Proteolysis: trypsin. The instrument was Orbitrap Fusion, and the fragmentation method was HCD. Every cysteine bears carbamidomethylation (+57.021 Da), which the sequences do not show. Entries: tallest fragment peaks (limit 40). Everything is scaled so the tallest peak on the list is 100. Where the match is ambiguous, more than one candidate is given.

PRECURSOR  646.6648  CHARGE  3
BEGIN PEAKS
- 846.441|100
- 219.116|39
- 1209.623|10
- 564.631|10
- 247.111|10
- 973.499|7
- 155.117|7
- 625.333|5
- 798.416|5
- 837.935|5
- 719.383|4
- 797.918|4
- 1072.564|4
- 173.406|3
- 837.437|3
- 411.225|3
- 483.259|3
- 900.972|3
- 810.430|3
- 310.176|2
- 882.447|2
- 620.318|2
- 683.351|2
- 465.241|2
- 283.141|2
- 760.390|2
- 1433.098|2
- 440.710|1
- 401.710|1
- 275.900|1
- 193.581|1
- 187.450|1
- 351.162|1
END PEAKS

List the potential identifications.
M[Oxidation]VPGQTVHVYGQTLTYK
How sure: 99%

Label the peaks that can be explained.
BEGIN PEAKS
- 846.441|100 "y15 2+"
- 219.116|39 "a2"
- 1209.623|10 "y10"
- 564.631|10 "y15 3+"
- 247.111|10 "b2"
- 973.499|7 "y8"
- 155.117|7 "none"
- 625.333|5 "p-CH4SO 3+"
- 798.416|5 "y14 2+ isotope"
- 837.935|5 "y15-NH3 2+"
- 719.383|4 "none"
- 797.918|4 "y14 2+"
- 1072.564|4 "y9"
- 173.406|3 "none"
- 837.437|3 "y15-H2O 2+"
- 411.225|3 "y3"
- 483.259|3 "PGQTV internal"
- 900.972|3 "none"
- 810.430|3 "y7"
- 310.176|2 "y2"
- 882.447|2 "none"
- 620.318|2 "PGQTVH internal"
- 683.351|2 "none"
- 465.241|2 "none"
- 283.141|2 "PGQ internal"
- 760.390|2 "y13-H2O 2+"
- 1433.098|2 "none"
- 440.710|1 "none"
- 401.710|1 "none"
- 275.900|1 "none"
- 193.581|1 "none"
- 187.450|1 "none"
- 351.162|1 "none"
END PEAKS